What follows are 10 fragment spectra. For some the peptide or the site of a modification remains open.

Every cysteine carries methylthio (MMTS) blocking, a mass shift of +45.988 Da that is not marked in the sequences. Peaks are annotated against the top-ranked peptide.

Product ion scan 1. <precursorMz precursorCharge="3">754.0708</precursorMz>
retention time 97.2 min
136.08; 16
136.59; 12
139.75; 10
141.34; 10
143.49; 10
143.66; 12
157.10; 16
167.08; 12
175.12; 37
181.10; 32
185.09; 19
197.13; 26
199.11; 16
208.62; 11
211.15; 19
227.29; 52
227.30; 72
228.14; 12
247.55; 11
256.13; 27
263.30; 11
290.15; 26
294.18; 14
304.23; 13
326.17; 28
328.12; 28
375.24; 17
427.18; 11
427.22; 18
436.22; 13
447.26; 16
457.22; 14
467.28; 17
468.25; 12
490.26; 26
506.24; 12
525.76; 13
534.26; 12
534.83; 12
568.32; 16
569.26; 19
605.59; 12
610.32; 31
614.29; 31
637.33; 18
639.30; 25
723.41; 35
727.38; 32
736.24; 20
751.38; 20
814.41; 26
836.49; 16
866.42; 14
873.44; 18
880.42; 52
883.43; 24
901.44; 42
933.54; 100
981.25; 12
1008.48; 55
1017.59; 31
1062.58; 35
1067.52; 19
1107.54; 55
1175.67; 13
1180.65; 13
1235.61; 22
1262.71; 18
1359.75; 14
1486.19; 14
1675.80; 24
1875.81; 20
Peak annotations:
| m/z | ion |
|---|---|
| 447.26 | y5 |
| 610.32 | y6 |
| 723.41 | y7 |
| 836.49 | y8 |
| 933.54 | y9 |
| 467.28 | y9^2+ |
| 1062.58 | y10 |
| 1175.67 | y11 |
| 1262.71 | y12 |
| 1359.75 | y13 |
| 614.29 | b6 |
| 727.38 | b7 |
| 814.41 | b8 |
| 901.44 | b9 |
| 883.43 | b9-H2O |
| 1067.52 | b11-H2O |
| 534.26 | b11-H2O^2+ |
| 873.44 | a9 |
| 228.14 | int(GGI) |
| 427.22 | int(PSIE) |
| 136.08 | Y immonium |
Peptide call: DRN[Deamidated]GGILSSPSIEPIIYVGSGK
Posterior probability: 0.90
Precursor mass error: +7.0 ppm

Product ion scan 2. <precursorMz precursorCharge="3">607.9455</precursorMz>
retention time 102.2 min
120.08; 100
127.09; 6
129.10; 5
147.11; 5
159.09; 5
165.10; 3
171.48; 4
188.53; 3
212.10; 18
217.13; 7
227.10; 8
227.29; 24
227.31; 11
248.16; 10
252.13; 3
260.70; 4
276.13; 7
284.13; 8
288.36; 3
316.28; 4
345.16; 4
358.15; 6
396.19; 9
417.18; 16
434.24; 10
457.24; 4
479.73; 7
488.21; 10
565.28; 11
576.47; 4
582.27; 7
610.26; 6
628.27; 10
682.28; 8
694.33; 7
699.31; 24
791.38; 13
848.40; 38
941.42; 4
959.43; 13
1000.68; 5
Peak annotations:
| m/z | ion |
|---|---|
| 147.11 | y1 |
| 248.16 | y2 |
| 434.24 | y3 |
| 565.28 | y4 |
| 694.33 | y5 |
| 791.38 | y6 |
| 396.19 | y6^2+ |
| 848.40 | y7 |
| 212.10 | b2 |
| 628.27 | b6 |
| 699.31 | b7 |
| 129.10 | y1-H2O |
| 959.43 | y8-NH3 |
| 479.73 | y8-H2O^2+ |
| 610.26 | b6-H2O |
| 682.28 | b7-NH3 |
| 227.10 | int(PE) |
| 276.13 | int(FQ) |
| 284.13 | int(GPE) |
| 358.15 | int(PEM) |
| 417.18 | int(PFGD) |
| 488.21 | int(PFGDA) |
| 120.08 | F immonium |
| 159.09 | W immonium |
Peptide call: PNPFGDAFQGPEMWTK
Posterior probability: 0.99
Precursor mass error: -2.5 ppm

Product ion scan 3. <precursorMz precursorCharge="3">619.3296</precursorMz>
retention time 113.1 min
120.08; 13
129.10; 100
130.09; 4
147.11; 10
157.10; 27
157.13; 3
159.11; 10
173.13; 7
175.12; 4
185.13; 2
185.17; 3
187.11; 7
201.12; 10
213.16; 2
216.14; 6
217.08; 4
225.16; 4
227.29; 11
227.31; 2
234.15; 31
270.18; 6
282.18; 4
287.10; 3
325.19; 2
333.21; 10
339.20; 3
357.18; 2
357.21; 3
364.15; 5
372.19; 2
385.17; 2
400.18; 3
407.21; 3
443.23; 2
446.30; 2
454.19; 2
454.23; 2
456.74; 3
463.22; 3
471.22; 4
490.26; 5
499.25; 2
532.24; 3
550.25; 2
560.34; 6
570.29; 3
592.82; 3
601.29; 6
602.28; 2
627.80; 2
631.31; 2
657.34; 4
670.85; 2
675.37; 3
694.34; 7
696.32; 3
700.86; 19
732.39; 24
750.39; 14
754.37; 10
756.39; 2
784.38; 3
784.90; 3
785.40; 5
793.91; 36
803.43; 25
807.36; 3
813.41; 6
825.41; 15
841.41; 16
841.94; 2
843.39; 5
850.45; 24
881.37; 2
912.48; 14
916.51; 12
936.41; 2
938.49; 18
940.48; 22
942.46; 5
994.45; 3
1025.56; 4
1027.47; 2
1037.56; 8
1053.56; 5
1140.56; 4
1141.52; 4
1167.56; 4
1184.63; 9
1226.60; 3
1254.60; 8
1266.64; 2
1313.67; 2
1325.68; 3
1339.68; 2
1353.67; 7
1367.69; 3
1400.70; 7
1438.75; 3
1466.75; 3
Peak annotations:
| m/z | ion |
|---|---|
| 147.11 | y1 |
| 234.15 | y2 |
| 333.21 | y3 |
| 446.30 | y4 |
| 560.34 | y5 |
| 675.37 | y6 |
| 732.39 | y7 |
| 803.43 | y8 |
| 916.51 | y9 |
| 1313.67 | y12 |
| 657.34 | y12^2+ |
| 1400.70 | y13 |
| 700.86 | y13^2+ |
| 750.39 | y14^2+ |
| 793.91 | y15^2+ |
| 850.45 | y16^2+ |
| 157.10 | b2 |
| 270.18 | b3 |
| 357.21 | b4 |
| 694.34 | b7 |
| 841.41 | b8 |
| 940.48 | b9 |
| 1053.56 | b10 |
| 130.09 | y1-NH3 |
| 216.14 | y2-H2O |
| 784.90 | y15-H2O^2+ |
| 785.40 | y15-NH3^2+ |
| 841.94 | y16-NH3^2+ |
| 339.20 | b4-H2O |
| 129.10 | a2 |
| 813.41 | a8 |
| 912.48 | a9 |
| 1025.56 | a10 |
| 157.13 | int(LA-CO) |
| 159.11 | int(SV-CO) |
| 173.13 | int(LS-CO) |
| 185.13 | int(LA) |
| 185.17 | int(VL-CO) |
| 187.11 | int(SV) |
| 201.12 | int(LS) |
| 213.16 | int(VL) |
| 287.10 | int(GDN) |
| 357.18 | int(LAGD) |
| 400.18 | int(GDNL) |
| 120.08 | F immonium |
Peptide call: GVLSVSEFVLAGDNLVSK and a sodium ion in place of a proton (+21.982 Da), position not fixed by the fragments
Posterior probability: 0.90

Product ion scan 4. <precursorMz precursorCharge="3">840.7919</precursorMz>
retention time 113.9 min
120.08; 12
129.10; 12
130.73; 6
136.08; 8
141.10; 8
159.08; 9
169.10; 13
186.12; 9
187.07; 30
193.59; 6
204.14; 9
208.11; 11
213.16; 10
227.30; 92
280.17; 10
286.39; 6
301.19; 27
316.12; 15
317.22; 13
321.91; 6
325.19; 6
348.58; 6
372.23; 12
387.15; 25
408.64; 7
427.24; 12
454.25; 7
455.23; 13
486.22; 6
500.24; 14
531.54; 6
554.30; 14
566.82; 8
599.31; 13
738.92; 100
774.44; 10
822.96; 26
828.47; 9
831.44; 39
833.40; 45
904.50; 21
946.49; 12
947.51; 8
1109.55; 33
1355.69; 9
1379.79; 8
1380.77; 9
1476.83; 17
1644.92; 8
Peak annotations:
| m/z | ion |
|---|---|
| 204.14 | y2 |
| 317.22 | y3 |
| 1379.79 | y13 |
| 1476.83 | y14 |
| 738.92 | y14^2+ |
| 774.44 | y15^2+ |
| 1644.92 | y16 |
| 822.96 | y16^2+ |
| 904.50 | y17^2+ |
| 187.07 | b2 |
| 316.12 | b3 |
| 387.15 | b4 |
| 500.24 | b5 |
| 599.31 | b6 |
| 129.10 | y1-H2O |
| 186.12 | y2-H2O |
| 159.08 | a2 |
| 141.10 | int(PA-CO) |
| 169.10 | int(PA) |
| 213.16 | int(IV) |
| 136.08 | Y immonium |
Peptide call: GEEAIVLYPAPPIGHLVSMVELGK selected as M+1
Posterior probability: 0.99

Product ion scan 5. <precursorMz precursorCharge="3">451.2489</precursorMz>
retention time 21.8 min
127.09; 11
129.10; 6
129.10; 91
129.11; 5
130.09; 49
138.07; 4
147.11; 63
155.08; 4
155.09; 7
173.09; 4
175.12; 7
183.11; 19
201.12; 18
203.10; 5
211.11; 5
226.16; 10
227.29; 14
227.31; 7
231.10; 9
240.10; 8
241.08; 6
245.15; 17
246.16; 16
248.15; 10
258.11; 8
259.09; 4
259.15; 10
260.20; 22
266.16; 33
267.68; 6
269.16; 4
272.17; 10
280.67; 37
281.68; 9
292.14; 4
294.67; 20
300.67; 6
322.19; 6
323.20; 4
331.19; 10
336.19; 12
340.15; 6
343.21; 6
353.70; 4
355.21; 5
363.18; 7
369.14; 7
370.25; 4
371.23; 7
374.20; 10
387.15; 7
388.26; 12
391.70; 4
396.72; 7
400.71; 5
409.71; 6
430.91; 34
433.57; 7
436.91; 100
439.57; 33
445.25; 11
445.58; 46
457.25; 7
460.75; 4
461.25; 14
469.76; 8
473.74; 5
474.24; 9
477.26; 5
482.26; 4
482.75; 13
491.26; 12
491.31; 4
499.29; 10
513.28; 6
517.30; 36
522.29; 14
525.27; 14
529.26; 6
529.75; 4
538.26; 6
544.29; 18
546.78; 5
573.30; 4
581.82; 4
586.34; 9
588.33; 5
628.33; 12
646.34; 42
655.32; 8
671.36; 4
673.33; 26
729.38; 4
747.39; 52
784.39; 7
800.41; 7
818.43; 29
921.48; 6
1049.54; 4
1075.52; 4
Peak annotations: no ion series assigned
Peptide call: not identified

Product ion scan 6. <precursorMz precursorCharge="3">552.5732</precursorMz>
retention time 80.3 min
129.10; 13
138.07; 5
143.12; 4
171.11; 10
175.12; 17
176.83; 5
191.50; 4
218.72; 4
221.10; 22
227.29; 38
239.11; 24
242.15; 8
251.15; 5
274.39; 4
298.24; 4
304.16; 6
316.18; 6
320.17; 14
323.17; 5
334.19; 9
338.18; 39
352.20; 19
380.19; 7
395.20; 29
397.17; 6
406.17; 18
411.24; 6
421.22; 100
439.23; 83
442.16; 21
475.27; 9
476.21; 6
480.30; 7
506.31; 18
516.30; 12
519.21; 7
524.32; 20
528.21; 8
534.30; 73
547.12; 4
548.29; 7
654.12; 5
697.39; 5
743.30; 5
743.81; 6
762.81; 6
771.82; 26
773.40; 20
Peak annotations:
| m/z | ion |
|---|---|
| 175.12 | y1 |
| 304.16 | y2 |
| 548.29 | y4 |
| 773.40 | y6 |
| 528.21 | y8^2+ |
| 743.30 | y12^2+ |
| 771.82 | y13^2+ |
| 171.11 | b2 |
| 242.15 | b3 |
| 519.21 | y8-H2O^2+ |
| 762.81 | y13-H2O^2+ |
| 143.12 | a2 |
Peptide call: LGAMLDEDPQLMER, carrying a calcium ion in place of two protons (+37.947 Da) at an undetermined site
Posterior probability: 0.90

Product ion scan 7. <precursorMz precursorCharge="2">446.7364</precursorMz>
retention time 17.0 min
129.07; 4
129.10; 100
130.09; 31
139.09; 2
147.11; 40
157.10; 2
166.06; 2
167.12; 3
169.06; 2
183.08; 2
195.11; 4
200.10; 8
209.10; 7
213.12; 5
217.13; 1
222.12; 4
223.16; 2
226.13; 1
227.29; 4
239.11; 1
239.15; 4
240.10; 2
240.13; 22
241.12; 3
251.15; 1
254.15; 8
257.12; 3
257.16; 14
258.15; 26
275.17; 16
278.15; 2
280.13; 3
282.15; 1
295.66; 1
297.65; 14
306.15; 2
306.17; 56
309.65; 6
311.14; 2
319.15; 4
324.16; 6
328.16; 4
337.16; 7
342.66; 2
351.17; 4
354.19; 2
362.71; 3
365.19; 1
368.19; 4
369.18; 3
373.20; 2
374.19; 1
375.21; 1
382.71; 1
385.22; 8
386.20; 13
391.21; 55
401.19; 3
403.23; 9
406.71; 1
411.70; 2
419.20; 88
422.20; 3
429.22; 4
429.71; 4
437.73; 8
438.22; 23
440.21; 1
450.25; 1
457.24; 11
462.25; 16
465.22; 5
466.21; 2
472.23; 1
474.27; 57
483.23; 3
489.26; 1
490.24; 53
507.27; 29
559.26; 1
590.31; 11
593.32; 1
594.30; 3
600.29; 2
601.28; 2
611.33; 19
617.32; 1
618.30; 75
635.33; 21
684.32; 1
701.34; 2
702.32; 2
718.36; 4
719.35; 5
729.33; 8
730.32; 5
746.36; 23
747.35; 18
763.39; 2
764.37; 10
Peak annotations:
| m/z | ion |
|---|---|
| 147.11 | y1 |
| 275.17 | y2 |
| 403.23 | y3 |
| 474.27 | y4 |
| 611.33 | y5 |
| 306.17 | y5^2+ |
| 362.71 | y6^2+ |
| 169.06 | b2 |
| 282.15 | b3 |
| 419.20 | b4 |
| 490.24 | b5 |
| 618.30 | b6 |
| 309.65 | b6^2+ |
| 746.36 | b7 |
| 129.10 | y1-H2O |
| 130.09 | y1-NH3 |
| 257.16 | y2-H2O |
| 258.15 | y2-NH3 |
| 385.22 | y3-H2O |
| 386.20 | y3-NH3 |
| 457.24 | y4-NH3 |
| 594.30 | y5-NH3 |
| 297.65 | y5-NH3^2+ |
| 354.19 | y6-NH3^2+ |
| 382.71 | y7-NH3^2+ |
| 401.19 | b4-H2O |
| 472.23 | b5-H2O |
| 600.29 | b6-H2O |
| 601.28 | b6-NH3 |
| 729.33 | b7-NH3 |
| 254.15 | a3 |
| 391.21 | a4 |
| 462.25 | a5 |
| 590.31 | a6 |
| 718.36 | a7 |
| 437.73 | prec-H2O^2+ |
| 438.22 | prec-NH3^2+ |
| 200.10 | int(AQ) |
| 209.10 | int(HA) |
| 223.16 | int(IH-CO) |
| 251.15 | int(IH) |
| 257.12 | int(QQ) |
| 328.16 | int(AQQ) |
| 337.16 | int(HAQ) |
| 450.25 | int(IHAQ) |
| 465.22 | int(HAQQ) |
Peptide call: [Glu->pyro-Glu]-EGIHAQQK
Posterior probability: 0.75

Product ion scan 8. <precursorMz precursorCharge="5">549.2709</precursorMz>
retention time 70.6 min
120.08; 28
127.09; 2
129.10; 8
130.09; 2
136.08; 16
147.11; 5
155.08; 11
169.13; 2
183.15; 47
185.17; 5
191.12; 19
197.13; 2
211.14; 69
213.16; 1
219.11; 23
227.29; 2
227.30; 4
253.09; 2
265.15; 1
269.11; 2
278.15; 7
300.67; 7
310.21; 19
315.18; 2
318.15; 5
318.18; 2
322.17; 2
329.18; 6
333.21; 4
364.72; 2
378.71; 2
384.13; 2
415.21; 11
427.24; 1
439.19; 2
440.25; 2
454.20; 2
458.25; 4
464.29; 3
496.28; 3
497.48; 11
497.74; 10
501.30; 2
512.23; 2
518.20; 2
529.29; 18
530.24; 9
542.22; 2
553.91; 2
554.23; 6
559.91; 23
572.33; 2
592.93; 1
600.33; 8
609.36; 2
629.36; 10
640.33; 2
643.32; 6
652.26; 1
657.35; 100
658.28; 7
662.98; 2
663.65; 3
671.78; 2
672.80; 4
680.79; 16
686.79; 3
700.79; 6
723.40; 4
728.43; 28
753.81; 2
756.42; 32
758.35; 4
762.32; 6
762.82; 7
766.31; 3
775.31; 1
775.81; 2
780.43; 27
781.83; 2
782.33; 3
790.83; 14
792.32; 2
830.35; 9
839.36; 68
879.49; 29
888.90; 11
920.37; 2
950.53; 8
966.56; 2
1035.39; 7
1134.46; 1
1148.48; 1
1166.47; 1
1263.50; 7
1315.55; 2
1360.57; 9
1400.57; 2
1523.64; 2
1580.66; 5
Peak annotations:
| m/z | ion |
|---|---|
| 147.11 | y1 |
| 333.21 | y3 |
| 496.28 | y4 |
| 609.36 | y5 |
| 723.40 | y6 |
| 780.43 | y7 |
| 879.49 | y8 |
| 440.25 | y8^2+ |
| 950.53 | y9 |
| 129.10 | y1-H2O |
| 130.09 | y1-NH3 |
| 120.08 | F immonium |
| 136.08 | Y immonium |
Peptide call: M[Oxidation]DPAGASVASAIGGEGEKFAVGNIYSVK selected as M+1
Posterior probability: 0.80
Other possibilities: MDP[Oxidation]AGASVASAIGGEGEKFAVGNIYSVK selected as M+1 (0.10)
Too few site-determining ions to place the modification firmly.

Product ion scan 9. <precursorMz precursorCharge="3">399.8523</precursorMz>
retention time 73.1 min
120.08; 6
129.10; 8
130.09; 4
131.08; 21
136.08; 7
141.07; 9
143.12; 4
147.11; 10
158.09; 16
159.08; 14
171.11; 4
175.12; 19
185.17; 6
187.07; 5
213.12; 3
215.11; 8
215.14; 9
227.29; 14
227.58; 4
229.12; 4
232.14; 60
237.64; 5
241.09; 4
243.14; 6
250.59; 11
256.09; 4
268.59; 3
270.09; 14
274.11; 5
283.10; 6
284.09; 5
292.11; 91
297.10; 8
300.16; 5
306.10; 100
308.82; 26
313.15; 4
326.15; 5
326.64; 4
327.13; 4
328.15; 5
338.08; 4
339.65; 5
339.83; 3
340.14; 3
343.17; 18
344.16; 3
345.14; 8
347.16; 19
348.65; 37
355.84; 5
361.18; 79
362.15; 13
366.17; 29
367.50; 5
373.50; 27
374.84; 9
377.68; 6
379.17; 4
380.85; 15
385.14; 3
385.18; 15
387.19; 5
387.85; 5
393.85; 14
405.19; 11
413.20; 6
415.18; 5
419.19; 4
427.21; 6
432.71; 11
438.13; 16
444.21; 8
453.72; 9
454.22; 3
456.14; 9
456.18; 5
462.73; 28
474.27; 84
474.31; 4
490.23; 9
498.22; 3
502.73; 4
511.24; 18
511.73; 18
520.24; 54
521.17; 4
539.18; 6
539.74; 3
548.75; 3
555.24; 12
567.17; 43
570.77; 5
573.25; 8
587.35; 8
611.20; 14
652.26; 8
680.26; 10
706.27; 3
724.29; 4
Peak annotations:
| m/z | ion |
|---|---|
| 175.12 | y1 |
| 232.14 | y2 |
| 361.18 | y3 |
| 474.27 | y4 |
| 237.64 | y4^2+ |
| 587.35 | y5 |
| 377.68 | y6^2+ |
| 427.21 | y7^2+ |
| 462.73 | y8^2+ |
| 308.82 | y8^3+ |
| 520.24 | y9^2+ |
| 347.16 | y9^3+ |
| 570.77 | y10^2+ |
| 380.85 | y10^3+ |
| 159.08 | b2 |
| 274.11 | b3 |
| 345.14 | b4 |
| 444.21 | b5 |
| 611.20 | b6 |
| 724.29 | b7 |
| 158.09 | y1-NH3 |
| 215.11 | y2-NH3 |
| 343.17 | y3-H2O |
| 344.16 | y3-NH3 |
| 453.72 | y8-H2O^2+ |
| 454.22 | y8-NH3^2+ |
| 511.24 | y9-H2O^2+ |
| 511.73 | y9-NH3^2+ |
| 141.07 | b2-H2O |
| 256.09 | b3-H2O |
| 327.13 | b4-H2O |
| 706.27 | b7-H2O |
| 131.08 | a2 |
| 393.85 | prec-H2O^3+ |
| 143.12 | int(AV-CO) |
| 171.11 | int(AV) |
| 187.07 | int(DA) |
| 215.14 | int(LE-CO) |
| 243.14 | int(LE) |
| 300.16 | int(LEG) |
| 387.19 | int(TDAV) |
Peptide call: GTDAVEILEGR with a calcium ion in place of two protons (+37.947 Da); the site is not settled
Posterior probability: 0.90

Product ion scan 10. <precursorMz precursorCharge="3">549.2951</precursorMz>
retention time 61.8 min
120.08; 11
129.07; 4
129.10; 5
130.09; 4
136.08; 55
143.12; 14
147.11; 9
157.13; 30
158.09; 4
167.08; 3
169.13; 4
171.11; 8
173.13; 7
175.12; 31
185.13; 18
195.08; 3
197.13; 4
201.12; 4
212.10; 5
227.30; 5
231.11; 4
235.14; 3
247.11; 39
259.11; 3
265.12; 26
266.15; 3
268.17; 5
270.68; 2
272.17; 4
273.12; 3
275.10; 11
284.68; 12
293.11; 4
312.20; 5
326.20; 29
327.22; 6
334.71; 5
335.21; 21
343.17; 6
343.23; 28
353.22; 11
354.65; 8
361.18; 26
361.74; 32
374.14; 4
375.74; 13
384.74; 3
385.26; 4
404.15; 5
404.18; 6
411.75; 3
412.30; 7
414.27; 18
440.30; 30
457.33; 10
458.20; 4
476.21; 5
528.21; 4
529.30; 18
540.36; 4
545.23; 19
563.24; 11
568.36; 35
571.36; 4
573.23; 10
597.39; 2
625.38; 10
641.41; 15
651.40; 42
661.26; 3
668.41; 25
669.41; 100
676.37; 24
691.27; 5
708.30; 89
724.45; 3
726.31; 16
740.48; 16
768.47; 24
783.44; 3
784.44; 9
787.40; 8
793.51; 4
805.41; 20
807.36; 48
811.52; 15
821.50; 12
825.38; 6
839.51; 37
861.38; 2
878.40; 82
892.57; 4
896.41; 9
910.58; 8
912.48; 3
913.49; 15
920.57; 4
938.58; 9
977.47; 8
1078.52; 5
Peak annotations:
| m/z | ion |
|---|---|
| 175.12 | y1 |
| 361.18 | y3 |
| 476.21 | y4 |
| 545.23 | y5 |
| 273.12 | y5^2+ |
| 708.30 | y6 |
| 354.65 | y6^2+ |
| 807.36 | y7 |
| 878.40 | y8 |
| 977.47 | y9 |
| 1078.52 | y10 |
| 327.22 | b3 |
| 440.30 | b4 |
| 568.36 | b5 |
| 284.68 | b5^2+ |
| 669.41 | b6 |
| 335.21 | b6^2+ |
| 768.47 | b7 |
| 384.74 | b7^2+ |
| 839.51 | b8 |
| 938.58 | b9 |
| 158.09 | y1-NH3 |
| 343.17 | y3-H2O |
| 458.20 | y4-H2O |
| 528.21 | y5-NH3 |
| 691.27 | y6-NH3 |
| 861.38 | y8-NH3 |
| 651.40 | b6-H2O |
| 326.20 | b6-H2O^2+ |
| 375.74 | b7-H2O^2+ |
| 821.50 | b8-H2O |
| 920.57 | b9-H2O |
| 412.30 | a4 |
| 540.36 | a5 |
| 641.41 | a6 |
| 740.48 | a7 |
| 811.52 | a8 |
| 910.58 | a9 |
| 143.12 | int(LG-CO) |
| 171.11 | int(LG) |
| 173.13 | int(TV-CO) |
| 201.12 | int(TV) |
| 136.08 | Y immonium |
Peptide call: RLGIQTVAVYS[Dehydrated]DADR
Posterior probability: 0.80
Other possibilities: RLGIQTVAVYSD[Dehydrated]ADR (0.10)
Too few site-determining ions to place the modification firmly.

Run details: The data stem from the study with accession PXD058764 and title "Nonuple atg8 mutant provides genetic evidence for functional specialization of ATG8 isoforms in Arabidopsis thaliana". The biological material was derived from Arabidopsis thaliana. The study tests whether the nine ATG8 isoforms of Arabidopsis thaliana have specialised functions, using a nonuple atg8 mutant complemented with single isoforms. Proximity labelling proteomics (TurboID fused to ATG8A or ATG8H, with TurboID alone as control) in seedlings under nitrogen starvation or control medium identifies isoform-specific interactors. Seedlings in ½ MS or nitrogen-free ½ MS overnight, 50 µM biotin 1 h; streptavidin pull-down, on-bead trypsin digestion; nanoLC C18 120 min gradient, Orbitrap Exploris 480 DDA with FAIMS (CV −45/−60/−75 V). Digestion: trypsin. Fragmentation: HCD; instrument: Orbitrap Exploris 480.